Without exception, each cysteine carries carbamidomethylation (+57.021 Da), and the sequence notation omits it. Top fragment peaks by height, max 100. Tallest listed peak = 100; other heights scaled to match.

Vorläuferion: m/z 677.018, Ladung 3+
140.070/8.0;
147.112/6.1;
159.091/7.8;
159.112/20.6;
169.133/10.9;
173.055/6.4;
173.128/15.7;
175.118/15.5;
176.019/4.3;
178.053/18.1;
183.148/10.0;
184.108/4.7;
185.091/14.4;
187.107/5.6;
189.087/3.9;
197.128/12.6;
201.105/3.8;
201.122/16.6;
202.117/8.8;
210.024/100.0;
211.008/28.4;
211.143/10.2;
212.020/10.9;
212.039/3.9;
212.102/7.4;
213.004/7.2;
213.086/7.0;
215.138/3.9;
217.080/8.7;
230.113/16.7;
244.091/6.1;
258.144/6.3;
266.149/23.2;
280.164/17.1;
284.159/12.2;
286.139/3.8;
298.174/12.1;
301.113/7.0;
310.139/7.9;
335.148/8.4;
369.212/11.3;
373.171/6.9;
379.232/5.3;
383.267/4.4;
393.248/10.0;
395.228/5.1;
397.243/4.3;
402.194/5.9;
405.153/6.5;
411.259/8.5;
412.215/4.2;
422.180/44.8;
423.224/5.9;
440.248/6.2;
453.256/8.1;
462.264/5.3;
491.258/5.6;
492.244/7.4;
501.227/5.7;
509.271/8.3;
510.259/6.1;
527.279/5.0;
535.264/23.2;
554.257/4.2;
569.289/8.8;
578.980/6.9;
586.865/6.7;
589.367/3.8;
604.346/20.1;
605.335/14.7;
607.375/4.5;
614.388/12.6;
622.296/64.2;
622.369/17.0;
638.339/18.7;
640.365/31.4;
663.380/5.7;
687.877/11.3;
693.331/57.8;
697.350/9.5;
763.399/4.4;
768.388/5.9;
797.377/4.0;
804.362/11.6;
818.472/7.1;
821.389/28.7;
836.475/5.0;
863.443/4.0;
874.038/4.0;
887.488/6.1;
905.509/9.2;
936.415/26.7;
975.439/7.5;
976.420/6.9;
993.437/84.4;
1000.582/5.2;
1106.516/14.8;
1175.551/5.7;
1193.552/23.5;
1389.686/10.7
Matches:
#1 QTPLSLPVSLGDQASISCR - 99%
Chemical formula: C85H145N25O30S; Theoretical neutral mass: 2028.0310 Da; Intensity explained: 61%; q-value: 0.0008; Measured neutral mass: 2028.032 Da
Identified fragments:
159.112 internal-VS-CO
169.133 internal-PV-CO
173.055 internal-GD
173.128 internal-LS-CO
175.118 y1
183.148 internal-PL-CO
187.107 internal-VS
197.128 internal-PV
201.122 internal-LS
202.117 a2
211.143 internal-PL
212.102 b2-H2O
213.086 b2-NH3
230.113 b2
244.091 internal-DQ
258.144 internal-SLG
266.149 internal-PVS-H2O
280.164 internal-PLS-H2O
284.159 internal-PVS
286.139 internal-LGD
298.174 internal-PLS
301.113 internal-GDQ
310.139 b3-NH3
335.148 y2
373.171 internal-SLGD
397.243 internal-SLPV
402.194 y7-H2O++
405.153 y3-NH3
411.259 internal-PLSL
422.180 y3
423.224 b4-NH3
440.248 b4
509.271 b5-H2O
510.259 b5-NH3
527.279 b5
535.264 y4
569.289 internal-PVSLGD
607.375 internal-PLSLPV
622.296 y5
640.365 b6
693.331 y6
804.362 y7-NH3
818.472 b8-H2O
821.389 y7
905.509 b9-H2O
936.415 y8
993.437 y9
1106.516 y10
1175.551 y11-H2O
1193.552 y11

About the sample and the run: The study covers Homo sapiens and Mus musculus. Digestion enzyme: trypsin. Acquired on Q Exactive.